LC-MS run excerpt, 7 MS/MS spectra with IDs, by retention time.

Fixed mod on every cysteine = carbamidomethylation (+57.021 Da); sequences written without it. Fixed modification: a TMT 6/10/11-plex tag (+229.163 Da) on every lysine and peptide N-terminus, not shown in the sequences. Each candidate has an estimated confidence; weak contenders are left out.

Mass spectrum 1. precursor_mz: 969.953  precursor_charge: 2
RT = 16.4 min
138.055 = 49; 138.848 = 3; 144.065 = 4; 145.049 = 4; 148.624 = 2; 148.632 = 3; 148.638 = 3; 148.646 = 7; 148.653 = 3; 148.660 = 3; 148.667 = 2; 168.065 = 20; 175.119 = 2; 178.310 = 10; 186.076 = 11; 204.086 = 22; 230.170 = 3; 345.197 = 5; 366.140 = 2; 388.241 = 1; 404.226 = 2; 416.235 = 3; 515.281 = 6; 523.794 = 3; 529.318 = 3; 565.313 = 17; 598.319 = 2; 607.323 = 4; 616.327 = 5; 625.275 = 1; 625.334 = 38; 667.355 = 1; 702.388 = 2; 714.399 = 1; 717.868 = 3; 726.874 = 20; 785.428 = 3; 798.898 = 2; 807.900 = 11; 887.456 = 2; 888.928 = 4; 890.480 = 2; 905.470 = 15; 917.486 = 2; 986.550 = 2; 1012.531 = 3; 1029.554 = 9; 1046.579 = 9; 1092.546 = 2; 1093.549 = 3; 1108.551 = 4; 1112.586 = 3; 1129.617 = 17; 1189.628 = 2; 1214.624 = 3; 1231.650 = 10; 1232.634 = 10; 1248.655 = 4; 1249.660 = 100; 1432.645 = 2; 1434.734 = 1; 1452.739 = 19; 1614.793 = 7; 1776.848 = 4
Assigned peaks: 138.06 ox HexNAc fragment; 144.07 ox HexNAc fragment; 168.07 ox HexNAc-2H2O; 175.12 y1; 186.08 ox HexNAc-H2O; 204.09 ox HexNAc; 230.17 whole tag; 345.20 b1; 366.14 ox HexHexNAc; 388.24 a2; 404.23 y4; 416.24 b2; 523.79 Y0++; 529.32 b3; 625.33 Y1++; 702.39 y7; 714.40 b5; 726.87 Y2++; 807.90 Y3++; 888.93 Y4++; 1046.58 Y0; 1249.66 Y1; 1452.74 Y2; 1614.79 Y3; 1776.85 Y4
Proposed peptide: DALN(+892.32)ATGR
Estimated confidence: good
Alternative assignments: none found
Modified residues: an N-glycan of composition HexNAc2Hex3 on N4

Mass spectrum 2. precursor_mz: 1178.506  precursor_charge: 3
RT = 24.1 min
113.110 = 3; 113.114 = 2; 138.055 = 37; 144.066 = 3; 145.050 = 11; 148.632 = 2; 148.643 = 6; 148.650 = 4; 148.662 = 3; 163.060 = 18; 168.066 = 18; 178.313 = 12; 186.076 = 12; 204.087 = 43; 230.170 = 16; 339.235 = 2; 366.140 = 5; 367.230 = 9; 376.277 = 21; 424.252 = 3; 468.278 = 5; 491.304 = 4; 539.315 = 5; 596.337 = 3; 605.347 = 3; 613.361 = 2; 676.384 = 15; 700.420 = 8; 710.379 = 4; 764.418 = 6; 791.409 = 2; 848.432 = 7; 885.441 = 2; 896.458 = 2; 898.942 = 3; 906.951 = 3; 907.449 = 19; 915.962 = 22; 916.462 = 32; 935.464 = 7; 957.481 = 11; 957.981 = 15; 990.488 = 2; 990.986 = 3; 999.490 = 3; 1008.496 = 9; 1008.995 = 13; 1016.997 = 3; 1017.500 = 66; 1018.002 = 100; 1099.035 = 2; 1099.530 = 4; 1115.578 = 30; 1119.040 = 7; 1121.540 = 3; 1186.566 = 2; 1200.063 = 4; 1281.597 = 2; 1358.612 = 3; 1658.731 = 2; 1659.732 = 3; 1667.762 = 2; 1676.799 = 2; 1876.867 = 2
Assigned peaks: 138.06 ox HexNAc fragment; 144.07 ox HexNAc fragment; 168.07 ox HexNAc-2H2O; 186.08 ox HexNAc-H2O; 204.09 ox HexNAc; 230.17 whole tag; 339.24 a1; 366.14 ox HexHexNAc; 367.23 b1; 376.28 y1; 468.28 b2; 491.30 y2; 539.32 b3; 596.34 b4; 605.35 y3; 676.38 y4; 710.38 b5; 791.41 y5; 848.43 y6; 896.46 b6; 915.96 Y0++; 916.46 Y0++ iso1; 935.46 y7; 1017.50 Y1++; 1018.00 Y1++ iso1; 1119.04 Y2++; 1121.54 y8; 1200.06 Y3++
Proposed peptide: HTAGN(+1702.58)WSGDANDK
Estimated confidence: good
Alternative assignments: none found
Modified residues: an N-glycan of composition HexNAc2Hex8 on N5

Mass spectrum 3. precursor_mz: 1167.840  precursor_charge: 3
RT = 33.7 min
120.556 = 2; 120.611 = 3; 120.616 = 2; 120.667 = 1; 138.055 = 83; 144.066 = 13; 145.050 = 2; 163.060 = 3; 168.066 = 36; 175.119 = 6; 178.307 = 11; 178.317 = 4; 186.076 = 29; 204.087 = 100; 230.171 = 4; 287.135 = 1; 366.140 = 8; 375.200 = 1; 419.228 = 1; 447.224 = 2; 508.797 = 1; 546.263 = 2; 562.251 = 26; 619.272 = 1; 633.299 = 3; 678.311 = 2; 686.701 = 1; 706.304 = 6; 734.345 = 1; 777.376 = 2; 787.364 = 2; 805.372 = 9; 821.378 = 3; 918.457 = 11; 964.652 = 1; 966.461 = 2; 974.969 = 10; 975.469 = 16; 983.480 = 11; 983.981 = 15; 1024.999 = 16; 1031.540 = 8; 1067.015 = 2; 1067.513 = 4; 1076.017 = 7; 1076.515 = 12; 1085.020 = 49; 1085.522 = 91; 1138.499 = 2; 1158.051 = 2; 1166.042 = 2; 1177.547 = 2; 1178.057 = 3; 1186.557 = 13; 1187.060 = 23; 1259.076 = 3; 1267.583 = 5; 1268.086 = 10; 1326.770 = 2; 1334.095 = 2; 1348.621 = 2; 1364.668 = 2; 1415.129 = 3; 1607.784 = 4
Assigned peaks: 138.06 ox HexNAc fragment; 144.07 ox HexNAc fragment; 168.07 ox HexNAc-2H2O; 175.12 y1; 186.08 ox HexNAc-H2O; 204.09 ox HexNAc; 230.17 whole tag; 287.14 y2-NH3; 366.14 ox HexHexNAc; 375.20 y3; 419.23 a2; 447.22 b2; 546.26 y5; 562.25 b3; 619.27 b4; 633.30 y6; 678.31 a5; 706.30 b5; 734.35 y7; 777.38 a6; 787.36 b6-H2O; 805.37 b6; 821.38 y8; 918.46 b7; 983.48 Y0++; 983.98 Y0++ iso1; 1031.54 b8; 1085.02 Y1++; 1085.52 Y1++ iso1; 1158.05 Y1+Fuc++; 1186.56 Y2++; 1187.06 Y2++ iso1; 1267.58 Y3++; 1268.09 Y3++ iso1; 1348.62 Y4++
Proposed peptide: GCDGSVLINSTSGNAER plus an N-glycan near 1534 Da; its composition is open, taking the precursor as the M+2 isotope peak
Estimated confidence: good
Alternative assignments: none found

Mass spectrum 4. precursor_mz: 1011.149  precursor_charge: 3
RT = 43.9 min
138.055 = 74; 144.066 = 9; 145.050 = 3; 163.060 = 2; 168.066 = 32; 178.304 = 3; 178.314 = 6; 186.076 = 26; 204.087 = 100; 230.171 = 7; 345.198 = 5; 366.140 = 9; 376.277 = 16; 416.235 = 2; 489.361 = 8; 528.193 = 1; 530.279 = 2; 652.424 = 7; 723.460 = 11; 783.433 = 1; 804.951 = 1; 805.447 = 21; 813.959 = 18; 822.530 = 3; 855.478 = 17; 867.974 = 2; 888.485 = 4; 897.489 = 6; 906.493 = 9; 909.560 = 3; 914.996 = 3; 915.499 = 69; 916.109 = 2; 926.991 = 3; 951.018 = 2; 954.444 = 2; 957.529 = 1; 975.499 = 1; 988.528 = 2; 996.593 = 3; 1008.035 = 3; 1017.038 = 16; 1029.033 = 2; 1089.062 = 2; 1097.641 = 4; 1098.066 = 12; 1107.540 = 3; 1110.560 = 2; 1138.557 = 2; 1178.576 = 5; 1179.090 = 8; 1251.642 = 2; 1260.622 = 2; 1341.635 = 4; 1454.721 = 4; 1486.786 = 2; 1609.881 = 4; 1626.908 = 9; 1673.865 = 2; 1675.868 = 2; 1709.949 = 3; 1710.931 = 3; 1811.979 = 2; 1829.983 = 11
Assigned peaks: 138.06 ox HexNAc fragment; 144.07 ox HexNAc fragment; 168.07 ox HexNAc-2H2O; 186.08 ox HexNAc-H2O; 204.09 ox HexNAc; 230.17 whole tag; 345.20 b1; 366.14 ox HexHexNAc; 376.28 y1; 416.24 b2; 489.36 y2; 528.19 ox Hex2HexNAc; 530.28 b3; 652.42 y3; 723.46 y4; 813.96 Y0++; 822.53 y5; 909.56 y6; 915.50 Y1++; 975.50 b8; 988.53 Y1+Fuc++; 996.59 y7; 1017.04 Y2++; 1097.64 y8; 1098.07 Y3++; 1110.56 a9; 1138.56 b9; 1179.09 Y4++; 1251.64 b10; 1626.91 Y0; 1829.98 Y1
Proposed peptide: DAN(+1403.51)TSSVAYIK isolated at M+1
Estimated confidence: good
Alternative assignments: none found
Modified residues: an N-glycan of composition HexNAc3Hex4Fuc1 on N3

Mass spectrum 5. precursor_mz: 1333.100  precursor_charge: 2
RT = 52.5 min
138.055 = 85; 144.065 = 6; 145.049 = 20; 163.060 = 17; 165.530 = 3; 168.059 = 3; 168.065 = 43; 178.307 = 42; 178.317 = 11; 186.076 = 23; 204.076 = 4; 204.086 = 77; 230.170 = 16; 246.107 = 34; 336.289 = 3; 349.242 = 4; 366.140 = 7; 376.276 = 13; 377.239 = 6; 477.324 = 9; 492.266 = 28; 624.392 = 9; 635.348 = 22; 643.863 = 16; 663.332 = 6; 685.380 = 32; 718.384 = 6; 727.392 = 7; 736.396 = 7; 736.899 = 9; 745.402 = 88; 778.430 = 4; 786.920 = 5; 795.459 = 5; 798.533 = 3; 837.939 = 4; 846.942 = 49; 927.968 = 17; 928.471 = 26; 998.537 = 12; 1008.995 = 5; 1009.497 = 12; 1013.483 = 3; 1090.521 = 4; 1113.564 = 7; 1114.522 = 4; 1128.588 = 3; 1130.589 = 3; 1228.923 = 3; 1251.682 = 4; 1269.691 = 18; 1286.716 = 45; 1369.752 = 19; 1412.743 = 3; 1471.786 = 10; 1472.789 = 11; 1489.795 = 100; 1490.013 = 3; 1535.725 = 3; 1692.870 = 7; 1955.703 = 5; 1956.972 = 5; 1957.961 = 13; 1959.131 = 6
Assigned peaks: 138.06 ox HexNAc fragment; 144.07 ox HexNAc fragment; 168.07 ox HexNAc-2H2O; 186.08 ox HexNAc-H2O; 204.09 ox HexNAc; 230.17 whole tag; 349.24 a1; 366.14 ox HexHexNAc; 376.28 y1; 377.24 b1; 477.32 y2; 492.27 b2; 624.39 y3; 643.86 Y0++; 663.33 b4; 745.40 Y1++; 778.43 y5-NH3; 795.46 y5; 846.94 Y2++; 927.97 Y3++; 928.47 Y3++ iso1; 1009.00 Y4++; 1286.72 Y0; 1489.80 Y1; 1692.87 Y2
Proposed peptide: FDGN(+1378.48)FTK
Estimated confidence: good
Alternative assignments: none found
Modified residues: an N-glycan of composition HexNAc2Hex6 on N4

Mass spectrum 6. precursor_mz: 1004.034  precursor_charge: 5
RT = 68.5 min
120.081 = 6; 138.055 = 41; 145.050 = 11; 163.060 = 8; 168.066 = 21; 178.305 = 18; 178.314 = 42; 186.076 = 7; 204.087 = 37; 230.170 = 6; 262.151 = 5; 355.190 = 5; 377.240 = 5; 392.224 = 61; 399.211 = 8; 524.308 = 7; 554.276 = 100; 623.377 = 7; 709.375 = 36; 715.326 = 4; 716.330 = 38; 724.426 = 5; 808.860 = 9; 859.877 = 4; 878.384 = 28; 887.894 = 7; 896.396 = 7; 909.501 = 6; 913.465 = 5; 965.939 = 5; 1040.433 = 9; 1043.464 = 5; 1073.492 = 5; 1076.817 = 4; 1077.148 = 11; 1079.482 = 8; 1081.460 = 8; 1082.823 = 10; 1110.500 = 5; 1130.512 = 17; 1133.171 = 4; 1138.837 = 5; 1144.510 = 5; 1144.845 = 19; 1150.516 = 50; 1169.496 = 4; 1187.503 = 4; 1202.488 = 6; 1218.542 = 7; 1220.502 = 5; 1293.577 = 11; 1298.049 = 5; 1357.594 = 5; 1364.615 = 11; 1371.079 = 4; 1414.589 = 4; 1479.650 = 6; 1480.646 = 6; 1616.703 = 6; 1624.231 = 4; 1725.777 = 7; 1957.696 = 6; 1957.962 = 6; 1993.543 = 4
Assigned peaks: 120.08 Imm-F; 138.06 ox HexNAc fragment; 168.07 ox HexNAc-2H2O; 186.08 ox HexNAc-H2O; 204.09 ox HexNAc; 230.17 whole tag; 262.15 y2; 355.19 y6++; 377.24 b1; 399.21 y3; 524.31 b2; 623.38 b3; 709.38 y6; 724.43 b4; 808.86 y14++; 887.89 y16++; 909.50 b6; 913.47 y8; 965.94 y18++; 1073.49 y9; 1082.82 Y0+++; 1130.51 y10; 1150.52 Y1+++; 1169.50 y21++; 1187.50 b20-NH3++; 1293.58 y11; 1364.62 y12; 1479.65 y13; 1480.65 y13 iso1; 1616.70 y14
Proposed peptide: FFVTNASCCGVGTHDAYGCGFPNVHSR, glycosylated (about 1769 Da of glycan, composition uncertain), taking the precursor as the M+1 isotope peak
Estimated confidence: good
Alternative assignments: none found

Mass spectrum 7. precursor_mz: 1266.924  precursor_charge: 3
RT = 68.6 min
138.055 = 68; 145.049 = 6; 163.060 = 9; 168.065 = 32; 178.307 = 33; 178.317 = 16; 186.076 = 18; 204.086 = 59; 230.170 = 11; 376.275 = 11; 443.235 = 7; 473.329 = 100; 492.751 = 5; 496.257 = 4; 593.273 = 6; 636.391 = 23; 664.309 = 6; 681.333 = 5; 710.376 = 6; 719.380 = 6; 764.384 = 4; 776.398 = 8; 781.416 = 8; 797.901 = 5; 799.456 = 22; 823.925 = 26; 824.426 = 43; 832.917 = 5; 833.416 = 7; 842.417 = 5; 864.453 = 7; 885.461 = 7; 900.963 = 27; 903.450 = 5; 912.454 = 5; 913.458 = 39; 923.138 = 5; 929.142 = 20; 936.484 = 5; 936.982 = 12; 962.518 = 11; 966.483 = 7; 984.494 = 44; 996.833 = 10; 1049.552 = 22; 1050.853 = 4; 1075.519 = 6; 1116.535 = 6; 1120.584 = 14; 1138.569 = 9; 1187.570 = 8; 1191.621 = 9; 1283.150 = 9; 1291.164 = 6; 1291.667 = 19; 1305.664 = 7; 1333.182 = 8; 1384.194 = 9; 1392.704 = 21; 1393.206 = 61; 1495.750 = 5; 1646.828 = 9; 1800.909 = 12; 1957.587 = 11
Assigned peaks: 138.06 ox HexNAc fragment; 168.07 ox HexNAc-2H2O; 186.08 ox HexNAc-H2O; 204.09 ox HexNAc; 230.17 whole tag; 376.28 y1; 473.33 y2; 496.26 PGPPF internal; 636.39 y3; 710.38 b5; 764.38 b6-NH3; 781.42 b6; 799.46 y4; 823.93 y12++; 824.43 y12++ iso1; 900.96 y14++; 936.48 y15++; 936.98 y15++ iso1; 962.52 y5; 1049.55 y6; 1075.52 y18-NH3++; 1120.58 y7; 1191.62 y8; 1291.16 Y0++; 1291.67 Y0++ iso1; 1305.66 y9; 1392.70 Y1++; 1393.21 Y1++ iso1; 1646.83 y12; 1800.91 y14
Proposed peptide: N(+1216.42)ATGHAPGPPFNAASYYYPK isolated at M+1
Estimated confidence: good
Alternative assignments: none found
Modified residues: an N-glycan of composition HexNAc2Hex5 on N1

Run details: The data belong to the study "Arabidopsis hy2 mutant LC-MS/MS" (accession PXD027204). Sampled organism(s): Arabidopsis thaliana. Conditions of this sample: strain: Col-4; material: seedlings; genotype: wild type; medium: half-strength Murashige and Skoog, 1% sucrose, agar; fraction: 5. Digested with trypsin. Mass spectrometer: Orbitrap Fusion Lumos. Fragmentation method: HCD.